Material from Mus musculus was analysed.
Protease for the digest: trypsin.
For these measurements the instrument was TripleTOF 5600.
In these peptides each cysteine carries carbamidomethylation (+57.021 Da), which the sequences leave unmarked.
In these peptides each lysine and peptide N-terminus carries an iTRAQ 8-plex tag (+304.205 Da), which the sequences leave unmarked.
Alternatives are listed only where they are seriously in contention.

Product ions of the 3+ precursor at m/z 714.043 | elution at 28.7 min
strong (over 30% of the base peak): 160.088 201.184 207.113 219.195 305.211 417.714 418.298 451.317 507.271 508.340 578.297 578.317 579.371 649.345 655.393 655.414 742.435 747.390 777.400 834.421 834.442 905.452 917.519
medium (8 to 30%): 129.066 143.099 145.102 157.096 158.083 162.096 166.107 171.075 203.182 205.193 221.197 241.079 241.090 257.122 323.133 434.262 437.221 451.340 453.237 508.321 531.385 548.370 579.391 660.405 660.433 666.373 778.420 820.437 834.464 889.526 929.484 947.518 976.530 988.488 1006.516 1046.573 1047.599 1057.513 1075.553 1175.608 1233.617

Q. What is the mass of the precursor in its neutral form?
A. 2139.107 Da; that is (m/z − 1.00728) times 3.

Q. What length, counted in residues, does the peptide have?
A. 16 amino acid residues.

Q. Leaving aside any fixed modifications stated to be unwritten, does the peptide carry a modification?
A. No reportable modification.

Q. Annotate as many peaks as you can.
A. y1 +K (451.32); y2 +G (508.34); y3 +F (655.41); y4 +S (742.44); y5 +F (889.53); y6 +S (976.53); b2 +SD (507.27); b3 +A (578.32); b4 +A (649.35); b5 +Q (777.40); b6 +G (834.42); b7 +A (905.45); b8 +T (1006.52); b8-H2O (988.49); b9-H2O (1075.55); b11-H2O (1233.62); internal-AQG (257.12); cleaved tag (305.21)

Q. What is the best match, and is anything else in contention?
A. SDAAQGATSASFSFGK (0.99)

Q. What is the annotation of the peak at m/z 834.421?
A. The ion b6 gives the peak at m/z 834.421; it corresponds to the first 6 residues (SDAAQG), charge 1+.